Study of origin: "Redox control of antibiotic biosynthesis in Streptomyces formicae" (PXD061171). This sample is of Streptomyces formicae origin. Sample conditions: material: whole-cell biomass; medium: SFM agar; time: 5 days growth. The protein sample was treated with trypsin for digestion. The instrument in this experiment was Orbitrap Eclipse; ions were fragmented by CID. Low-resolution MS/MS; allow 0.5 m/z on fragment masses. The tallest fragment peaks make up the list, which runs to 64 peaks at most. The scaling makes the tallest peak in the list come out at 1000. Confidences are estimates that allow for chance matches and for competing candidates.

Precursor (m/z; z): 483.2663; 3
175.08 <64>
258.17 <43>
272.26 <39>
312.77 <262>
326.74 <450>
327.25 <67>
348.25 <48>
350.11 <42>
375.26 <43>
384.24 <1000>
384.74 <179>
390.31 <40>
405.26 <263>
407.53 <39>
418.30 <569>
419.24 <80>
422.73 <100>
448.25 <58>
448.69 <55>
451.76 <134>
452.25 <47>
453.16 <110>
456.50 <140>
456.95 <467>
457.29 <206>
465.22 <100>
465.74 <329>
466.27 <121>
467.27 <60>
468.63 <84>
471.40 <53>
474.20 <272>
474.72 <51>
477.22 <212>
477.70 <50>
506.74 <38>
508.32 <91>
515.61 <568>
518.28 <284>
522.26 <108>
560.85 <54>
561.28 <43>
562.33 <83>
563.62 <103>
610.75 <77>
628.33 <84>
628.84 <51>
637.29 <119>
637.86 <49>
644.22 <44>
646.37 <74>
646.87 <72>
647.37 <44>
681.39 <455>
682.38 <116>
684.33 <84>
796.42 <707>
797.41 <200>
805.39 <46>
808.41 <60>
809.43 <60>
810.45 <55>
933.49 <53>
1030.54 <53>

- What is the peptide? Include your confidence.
  1) [TMTpro]-LPHDYLTER [0.99]

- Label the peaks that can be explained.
  - 384.24: b4++
- 796.42: y6
- 418.30: b1
- 515.61: y8++
- 456.95: b5-H2O++
- 681.39: y5
- 326.74: b3++
- 465.74: b5++
- 518.28: y4
- 405.26: y3
- 797.41: y6 13C
- 637.29: b8++
- 682.38: y5 13C
- 522.26: b6++
- 628.33: b8-H2O++
- 419.24: b1 13C
- 175.08: y1
- 1030.54: y8
- 933.49: y7
- 375.26: b4-H2O++

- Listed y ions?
  y1, y3, y4, y5, y6, y7 and y8.

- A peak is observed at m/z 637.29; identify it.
  Ion: b8++. m/z: 637.29. Corresponds to the first 8 residues (LPHDYLTE), charge 2+.

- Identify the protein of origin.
  Xylulose kinase (xylB, A0A291Q227), residues 161 to 169.